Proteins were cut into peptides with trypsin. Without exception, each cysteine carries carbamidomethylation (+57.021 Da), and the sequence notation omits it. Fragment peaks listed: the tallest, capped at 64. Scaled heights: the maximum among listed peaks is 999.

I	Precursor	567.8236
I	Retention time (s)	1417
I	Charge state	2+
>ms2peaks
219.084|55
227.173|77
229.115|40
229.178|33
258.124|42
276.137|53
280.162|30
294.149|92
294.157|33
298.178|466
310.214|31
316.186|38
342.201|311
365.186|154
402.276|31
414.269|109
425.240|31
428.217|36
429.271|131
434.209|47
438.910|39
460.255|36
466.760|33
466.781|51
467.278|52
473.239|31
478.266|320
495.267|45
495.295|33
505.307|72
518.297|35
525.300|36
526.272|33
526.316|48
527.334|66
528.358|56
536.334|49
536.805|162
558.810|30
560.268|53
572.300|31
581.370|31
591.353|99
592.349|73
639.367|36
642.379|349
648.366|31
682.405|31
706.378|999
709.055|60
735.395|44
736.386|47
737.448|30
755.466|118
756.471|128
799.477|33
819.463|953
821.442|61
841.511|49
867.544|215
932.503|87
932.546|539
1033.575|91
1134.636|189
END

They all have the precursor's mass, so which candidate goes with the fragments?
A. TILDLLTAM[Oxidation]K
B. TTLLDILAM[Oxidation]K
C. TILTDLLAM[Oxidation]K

Result: B, TTLLDILAM[Oxidation]K. Count the b and y ions that match: 3 for A, 11 for B and 7 for C.

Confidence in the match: 0.99
Identified fragments:
276.137  y2-H2O
294.149  y2
298.178  b3-H2O
316.186  b3
342.201  int(LLD)
365.186  y3
414.269  y4-CH4SO
429.271  b4
460.255  y4-H2O
466.781  y8++
467.278  y8++ isotope
478.266  y4
591.353  y5
639.367  b6-H2O
642.379  y6-CH4SO
706.378  y6
755.466  y7-CH4SO
819.463  y7
841.511  b8
932.546  y8
1134.636  precursor